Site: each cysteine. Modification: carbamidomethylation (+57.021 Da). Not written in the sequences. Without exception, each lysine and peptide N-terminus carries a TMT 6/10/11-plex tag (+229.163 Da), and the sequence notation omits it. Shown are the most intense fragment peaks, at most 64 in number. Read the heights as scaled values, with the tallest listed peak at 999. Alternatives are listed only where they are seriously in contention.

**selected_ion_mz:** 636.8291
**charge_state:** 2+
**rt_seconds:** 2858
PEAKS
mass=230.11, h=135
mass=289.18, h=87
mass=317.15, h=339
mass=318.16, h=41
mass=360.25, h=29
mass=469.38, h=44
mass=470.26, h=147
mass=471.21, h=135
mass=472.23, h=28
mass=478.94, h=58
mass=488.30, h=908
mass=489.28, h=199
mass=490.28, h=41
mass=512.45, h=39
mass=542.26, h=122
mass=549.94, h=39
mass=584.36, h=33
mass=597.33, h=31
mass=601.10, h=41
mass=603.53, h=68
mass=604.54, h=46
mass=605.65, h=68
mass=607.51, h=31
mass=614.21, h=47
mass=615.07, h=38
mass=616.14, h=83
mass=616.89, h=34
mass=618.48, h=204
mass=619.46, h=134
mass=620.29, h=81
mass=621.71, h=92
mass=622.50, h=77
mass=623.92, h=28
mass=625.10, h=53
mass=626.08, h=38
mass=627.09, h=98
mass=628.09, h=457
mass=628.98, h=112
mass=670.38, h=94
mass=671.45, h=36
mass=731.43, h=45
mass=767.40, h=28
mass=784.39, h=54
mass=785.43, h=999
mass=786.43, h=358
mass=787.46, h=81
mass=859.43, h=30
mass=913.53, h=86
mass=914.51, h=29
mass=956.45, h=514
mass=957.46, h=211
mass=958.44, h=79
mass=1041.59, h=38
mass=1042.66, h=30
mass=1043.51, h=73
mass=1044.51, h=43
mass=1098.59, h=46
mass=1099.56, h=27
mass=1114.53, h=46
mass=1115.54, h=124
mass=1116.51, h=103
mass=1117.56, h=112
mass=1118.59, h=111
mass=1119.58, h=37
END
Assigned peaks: y3 +QGR 360.25 | y4 +Q 488.30 | y6 +QD 731.43 | y7 +Q 859.43 | y8 +P 956.45 | b1 +S 317.15 | b3 +PQ 542.26 | b4 +Q 670.38 | b5 +D 785.43 | b6 +Q 913.53 | b7 +Q 1041.59 | b8 +G 1098.59 | b5-H2O 767.40 | a1 289.18 | parent-H2O 2+ 628.09 | y4 isotope 489.28 | b4 isotope 671.45 | b5 isotope 786.43 | b6 isotope 914.51 | y8 isotope 957.46 | b7 isotope 1042.66 | b8 isotope 1099.56
Proposed sequence: SPQQDQQGR
Reliability: secure
Chemical formula: C48[13C]4H86N17[15N]O19
Cleavages seen: 8 of 8
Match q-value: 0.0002
Protein's organism: Synechococcus elongatus
Order not fixed by the main ion series: none

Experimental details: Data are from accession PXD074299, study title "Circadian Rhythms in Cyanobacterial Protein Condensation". Biological source: Synechococcus elongatus PCC 7942 = FACHB-805. Sample conditions: strain: PCC 7942; time: dawn; extract: soluble supernatant fraction. Protease: trypsin. Instrument: Orbitrap Fusion Lumos (fragmentation by CID). Fragment tolerance: 0.5 m/z.